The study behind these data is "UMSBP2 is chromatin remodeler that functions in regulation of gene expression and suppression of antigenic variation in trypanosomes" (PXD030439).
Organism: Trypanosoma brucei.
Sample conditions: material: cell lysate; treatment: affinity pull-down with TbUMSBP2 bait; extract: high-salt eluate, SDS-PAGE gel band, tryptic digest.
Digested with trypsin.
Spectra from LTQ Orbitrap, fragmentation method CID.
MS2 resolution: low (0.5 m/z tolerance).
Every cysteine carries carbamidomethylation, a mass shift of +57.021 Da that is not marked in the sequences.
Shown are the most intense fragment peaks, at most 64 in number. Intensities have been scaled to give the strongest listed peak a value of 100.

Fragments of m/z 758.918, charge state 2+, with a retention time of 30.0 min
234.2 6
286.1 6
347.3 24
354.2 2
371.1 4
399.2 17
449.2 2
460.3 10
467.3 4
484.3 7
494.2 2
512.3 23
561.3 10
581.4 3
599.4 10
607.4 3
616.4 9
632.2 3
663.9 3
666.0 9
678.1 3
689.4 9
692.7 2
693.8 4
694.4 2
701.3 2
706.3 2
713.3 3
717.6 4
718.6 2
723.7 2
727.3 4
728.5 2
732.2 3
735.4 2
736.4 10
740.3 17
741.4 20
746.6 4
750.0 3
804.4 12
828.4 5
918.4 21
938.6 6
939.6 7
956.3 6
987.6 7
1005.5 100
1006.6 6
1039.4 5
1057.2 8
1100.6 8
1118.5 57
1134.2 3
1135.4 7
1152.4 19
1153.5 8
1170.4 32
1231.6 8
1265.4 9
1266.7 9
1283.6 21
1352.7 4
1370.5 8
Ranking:
1. GEVIISNDGATILSK - 0.99
PTMs: none
Molecular formula: C65H113N17O24
Theoretical neutral mass: 1515.8144 Da
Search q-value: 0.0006
Precursor neutral mass: 1515.821 Da
Residues whose order the peaks leave open: G1-E2
Peak annotations: 234.2 = y2+ +SK; 347.3 = y3+ +L; 460.3 = y4+ +I; 561.3 = y5+ +T; 632.2 = y6+ +A; 689.4 = y7+ +G; 804.4 = y8+ +D; 918.4 = y9+ +N; 1005.5 = y10+ +S; 1118.5 = y11+ +I; 1231.6 = y12+ +I; 616.4 = y12++; 666.0 = y13++ +V; 286.1 = b3+ +GEV; 399.2 = b4+ +I; 512.3 = b5+ +I; 599.4 = b6+ +S; 713.3 = b7+ +N; 828.4 = b8+ +D; 956.3 = b10+ +GA; 1170.4 = b12+ +TI; 1283.6 = b13+ +L; 1370.5 = b14+ +S; 987.6 = y10-H2O+; 1100.6 = y11-H2O+; 494.2 = b5-H2O+; 581.4 = b6-H2O+; 938.6 = b10-H2O+; 1039.4 = b11-H2O+; 1152.4 = b12-H2O+; 1265.4 = b13-H2O+; 1266.7 = b13-NH3+; 1352.7 = b14-H2O+; 371.1 = a4+; 484.3 = a5+; 750.0 = prec-H2O++; 1006.6 = y10+ M+1